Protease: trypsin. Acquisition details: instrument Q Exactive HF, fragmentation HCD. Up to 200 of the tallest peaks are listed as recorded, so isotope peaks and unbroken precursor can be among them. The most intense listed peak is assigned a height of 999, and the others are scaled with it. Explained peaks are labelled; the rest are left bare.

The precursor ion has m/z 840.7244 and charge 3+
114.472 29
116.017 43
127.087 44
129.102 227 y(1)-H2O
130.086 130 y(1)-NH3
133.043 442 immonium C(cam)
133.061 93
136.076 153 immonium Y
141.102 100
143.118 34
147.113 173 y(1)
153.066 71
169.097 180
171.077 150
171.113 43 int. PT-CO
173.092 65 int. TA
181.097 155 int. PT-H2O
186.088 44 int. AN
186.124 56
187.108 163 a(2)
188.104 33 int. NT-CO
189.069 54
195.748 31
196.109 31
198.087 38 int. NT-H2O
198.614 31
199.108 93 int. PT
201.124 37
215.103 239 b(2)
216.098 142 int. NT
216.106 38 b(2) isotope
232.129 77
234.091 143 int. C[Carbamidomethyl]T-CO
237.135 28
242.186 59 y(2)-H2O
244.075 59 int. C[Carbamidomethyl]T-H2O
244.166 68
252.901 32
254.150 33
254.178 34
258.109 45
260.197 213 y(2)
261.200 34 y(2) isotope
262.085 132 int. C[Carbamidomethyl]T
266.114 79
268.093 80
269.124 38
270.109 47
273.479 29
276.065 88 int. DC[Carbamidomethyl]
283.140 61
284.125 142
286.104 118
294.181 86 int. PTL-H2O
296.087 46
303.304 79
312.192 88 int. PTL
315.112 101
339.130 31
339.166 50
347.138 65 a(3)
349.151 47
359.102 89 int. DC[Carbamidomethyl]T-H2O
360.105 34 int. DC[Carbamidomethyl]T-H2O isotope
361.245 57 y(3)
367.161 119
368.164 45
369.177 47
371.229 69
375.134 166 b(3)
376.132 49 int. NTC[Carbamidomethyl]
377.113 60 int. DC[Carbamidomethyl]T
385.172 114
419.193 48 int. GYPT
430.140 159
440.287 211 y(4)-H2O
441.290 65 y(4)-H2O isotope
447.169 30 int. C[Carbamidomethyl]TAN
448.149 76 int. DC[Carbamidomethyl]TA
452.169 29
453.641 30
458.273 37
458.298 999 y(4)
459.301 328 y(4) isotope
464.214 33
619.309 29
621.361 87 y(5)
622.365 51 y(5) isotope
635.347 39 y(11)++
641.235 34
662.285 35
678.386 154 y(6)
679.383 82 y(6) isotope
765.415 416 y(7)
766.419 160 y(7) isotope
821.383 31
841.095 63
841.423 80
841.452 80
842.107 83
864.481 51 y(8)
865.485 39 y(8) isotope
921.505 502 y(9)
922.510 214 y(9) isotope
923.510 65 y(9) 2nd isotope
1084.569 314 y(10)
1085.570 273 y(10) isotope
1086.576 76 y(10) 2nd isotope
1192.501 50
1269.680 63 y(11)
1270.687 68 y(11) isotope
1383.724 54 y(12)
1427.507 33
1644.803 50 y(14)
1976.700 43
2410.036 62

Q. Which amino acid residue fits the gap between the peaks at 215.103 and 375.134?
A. Spacing 160.031 -> cysteine (C) with carbamidomethylation, residue mass 160.031.

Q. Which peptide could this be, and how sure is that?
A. VDC[Carbamidomethyl]TANTNTC[Carbamidomethyl]NK[Carbamidomethyl]YGVSGYPTLK - high

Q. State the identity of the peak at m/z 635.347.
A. The identity of the m/z 635.347 peak is y(11)++: the last 11 residues (KYGVSGYPTLK), charge 2+.

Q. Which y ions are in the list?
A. y1, y2, y3, y4, y5, y6, y7, y8, y9, y10, y11, y12 and y14.

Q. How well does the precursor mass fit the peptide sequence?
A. The theoretical value, m/z 840.7213, yields a relative error of +3.7 ppm.